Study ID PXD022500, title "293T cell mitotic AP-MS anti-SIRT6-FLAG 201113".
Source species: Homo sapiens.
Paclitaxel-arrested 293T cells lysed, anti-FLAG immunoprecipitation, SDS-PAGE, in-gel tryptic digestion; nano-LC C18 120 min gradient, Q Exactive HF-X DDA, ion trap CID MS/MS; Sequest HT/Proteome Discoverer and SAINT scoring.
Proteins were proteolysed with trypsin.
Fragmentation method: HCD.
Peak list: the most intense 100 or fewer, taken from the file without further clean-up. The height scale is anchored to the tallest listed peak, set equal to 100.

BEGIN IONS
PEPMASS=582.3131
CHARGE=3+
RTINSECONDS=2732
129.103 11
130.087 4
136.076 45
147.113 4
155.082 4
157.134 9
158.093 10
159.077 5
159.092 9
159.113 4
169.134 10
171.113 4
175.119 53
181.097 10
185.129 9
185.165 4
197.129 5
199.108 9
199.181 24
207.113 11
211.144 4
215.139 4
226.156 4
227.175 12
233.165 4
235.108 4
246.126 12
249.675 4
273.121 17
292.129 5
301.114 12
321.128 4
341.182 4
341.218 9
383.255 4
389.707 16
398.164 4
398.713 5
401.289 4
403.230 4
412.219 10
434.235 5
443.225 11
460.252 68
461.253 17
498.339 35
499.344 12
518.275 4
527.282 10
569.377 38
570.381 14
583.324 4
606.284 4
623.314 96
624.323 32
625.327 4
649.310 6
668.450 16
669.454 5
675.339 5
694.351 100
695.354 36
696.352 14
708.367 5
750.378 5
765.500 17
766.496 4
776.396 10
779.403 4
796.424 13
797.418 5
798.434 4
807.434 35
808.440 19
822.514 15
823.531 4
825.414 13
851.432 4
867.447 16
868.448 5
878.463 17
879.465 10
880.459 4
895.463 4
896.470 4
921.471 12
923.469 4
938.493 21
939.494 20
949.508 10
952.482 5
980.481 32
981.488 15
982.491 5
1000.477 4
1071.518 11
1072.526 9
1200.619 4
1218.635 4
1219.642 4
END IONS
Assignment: IINE(+57.02)PTAAAIAYGLDR
Reliability: good, 85%
Precursor mass error: +1.1 ppm | Share of listed intensity explained: 60% | Bond coverage: 10 of 15 | Residues whose order the peaks leave open: P5-A7, L14-D15
Interpreted peaks: imm. Y 136.08, internal-AI-CO 157.13, y1-NH3 158.09, internal-GL 171.11, y1 175.12, internal-PT-H2O 181.10, internal-AI 185.13, internal-PT 199.11, a2 199.18, internal-AY-CO 207.11, b2 227.18, internal-AY 235.11, y2-NH3 273.12, internal-AYG 292.13, internal-NE(+57.02) 301.11, internal-PTAA 341.18, b3 341.22, internal-NE(+57.02)P 398.16, y3 403.23, internal-PTAAA 412.22, y4-NH3 443.23, y4 460.25, y4 isotope 461.25, b4 527.28, y5-NH3 606.28, y5 623.31, y5 isotope 624.32, y5 2nd isotope 625.33, y6 694.35, y6 isotope 695.35, y6 2nd isotope 696.35, b7 796.42, y7 807.43, y7 isotope 808.44, b9-NH3 921.47, b9 938.49, b9 isotope 939.49, y9 949.51